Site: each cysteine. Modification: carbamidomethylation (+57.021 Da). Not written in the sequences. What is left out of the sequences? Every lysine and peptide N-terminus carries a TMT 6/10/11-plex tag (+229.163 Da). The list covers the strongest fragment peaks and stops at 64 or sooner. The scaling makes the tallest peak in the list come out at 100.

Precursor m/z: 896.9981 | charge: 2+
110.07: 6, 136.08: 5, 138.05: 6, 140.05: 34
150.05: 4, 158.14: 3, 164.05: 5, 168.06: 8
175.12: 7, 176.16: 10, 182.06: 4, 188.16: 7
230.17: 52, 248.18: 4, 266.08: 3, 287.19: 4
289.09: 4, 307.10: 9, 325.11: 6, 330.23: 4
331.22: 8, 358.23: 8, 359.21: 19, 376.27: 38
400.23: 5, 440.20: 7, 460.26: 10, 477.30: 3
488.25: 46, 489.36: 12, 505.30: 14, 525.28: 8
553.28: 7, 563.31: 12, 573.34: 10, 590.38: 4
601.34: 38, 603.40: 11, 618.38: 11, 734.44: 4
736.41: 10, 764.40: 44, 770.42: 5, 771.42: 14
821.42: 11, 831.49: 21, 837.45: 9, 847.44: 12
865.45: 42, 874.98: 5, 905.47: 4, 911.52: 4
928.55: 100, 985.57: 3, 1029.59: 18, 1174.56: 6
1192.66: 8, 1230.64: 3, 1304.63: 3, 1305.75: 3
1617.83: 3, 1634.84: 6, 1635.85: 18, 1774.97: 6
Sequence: EELYTPPMNIK
Conf.: 99%
Modifications: only the fixed ones
Chemical formula: C76[13C]8H135N15[15N]2O23S
Bond coverage: 10 of 10
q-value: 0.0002
Assignments: [(376.27, "y1"), (489.36, "y2"), (603.40, "y3"), (734.44, "y4"), (831.49, "y5"), (928.55, "y6"), (1029.59, "y7"), (1192.66, "y8"), (1305.75, "y9"), (359.21, "b1"), (488.25, "b2"), (601.34, "b3"), (764.40, "b4"), (865.45, "b5"), (1304.63, "b9"), (911.52, "y6-NH3"), (847.44, "b5-H2O"), (331.22, "a1"), (460.26, "a2"), (573.34, "a3"), (736.41, "a4"), (837.45, "a5"), (440.20, "int PPMN"), (553.28, "int PPMNI"), (136.08, "immonium Y"), (230.17, "cleaved tag")]

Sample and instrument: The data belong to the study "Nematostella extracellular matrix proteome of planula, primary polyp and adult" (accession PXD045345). The sample originates from Nematostella vectensis. Sample conditions: material: decellularized mesoglea (extracellular matrix). The enzyme used for digestion was trypsin. Analysis was carried out on Q Exactive.